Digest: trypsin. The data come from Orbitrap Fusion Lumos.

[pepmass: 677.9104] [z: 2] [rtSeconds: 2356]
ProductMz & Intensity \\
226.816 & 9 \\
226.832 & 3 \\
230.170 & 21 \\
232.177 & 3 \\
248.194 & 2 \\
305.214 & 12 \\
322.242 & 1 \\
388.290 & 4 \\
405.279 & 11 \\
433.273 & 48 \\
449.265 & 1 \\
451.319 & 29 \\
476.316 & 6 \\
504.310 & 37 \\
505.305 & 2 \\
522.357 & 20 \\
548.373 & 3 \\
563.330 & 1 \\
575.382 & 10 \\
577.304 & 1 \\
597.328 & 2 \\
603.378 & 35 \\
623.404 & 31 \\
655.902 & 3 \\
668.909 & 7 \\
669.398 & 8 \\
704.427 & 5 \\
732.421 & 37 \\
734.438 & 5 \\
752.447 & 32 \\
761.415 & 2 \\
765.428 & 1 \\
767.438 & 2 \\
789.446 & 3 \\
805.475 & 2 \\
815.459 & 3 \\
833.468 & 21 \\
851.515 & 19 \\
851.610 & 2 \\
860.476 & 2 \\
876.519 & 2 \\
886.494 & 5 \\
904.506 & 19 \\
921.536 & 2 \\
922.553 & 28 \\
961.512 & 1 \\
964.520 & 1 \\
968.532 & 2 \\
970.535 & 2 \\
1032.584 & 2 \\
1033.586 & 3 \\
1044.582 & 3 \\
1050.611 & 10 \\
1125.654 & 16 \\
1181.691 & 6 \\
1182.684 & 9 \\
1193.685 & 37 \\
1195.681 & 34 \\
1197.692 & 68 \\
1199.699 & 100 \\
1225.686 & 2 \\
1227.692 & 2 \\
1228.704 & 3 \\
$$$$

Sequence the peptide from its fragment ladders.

The precursor ion (m/z 677.9104, charge 2+) has a neutral mass of 1353.806 Da.

y fragments, read from the C-terminus, starting with one water and one proton (19.018):
y1 451.319: +432.301 = K(+304.21)
y2 522.357: +71.038 = A
y3 623.404: +101.047 = T
y4 752.447: +129.043 = E
y5 851.515: +99.068 = V
y6 922.553: +71.038 = A
What is left from the last y ion to MH+: 432.26 = Q with the terminal +304.21

Beginning at a proton (1.007), read the b ions from the N-terminus:
b1 433.273: +432.266 = Q with the terminal +304.21
b2 504.310: +71.037 = A
b3 603.378: +99.068 = V
b4 732.421: +129.043 = E
b5 833.468: +101.047 = T
b6 904.506: +71.038 = A
Spacing between the final b ion and MH+ minus water: 432.30 = K(+304.21)

The assignment is (tmtpro)-QAVETAK(tmtpro), and calculation gives its mass as 1353.811 Da.

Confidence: 0.99
Ion assignments: y1 451.319, y2 522.357, y3 623.404, y4 752.447, y5 851.515, y6 922.553, b1 433.273, b2 504.310, b3 603.378, b4 732.421, b5 833.468, b6 904.506, y4-H2O 734.438, b5-H2O 815.459, b6-H2O 886.494, a1 405.279, a2 476.316, a3 575.382, a4 704.427, a5 805.475, prec-H2O++ 668.909, prec-NH3++ 669.398, tag ion 305.214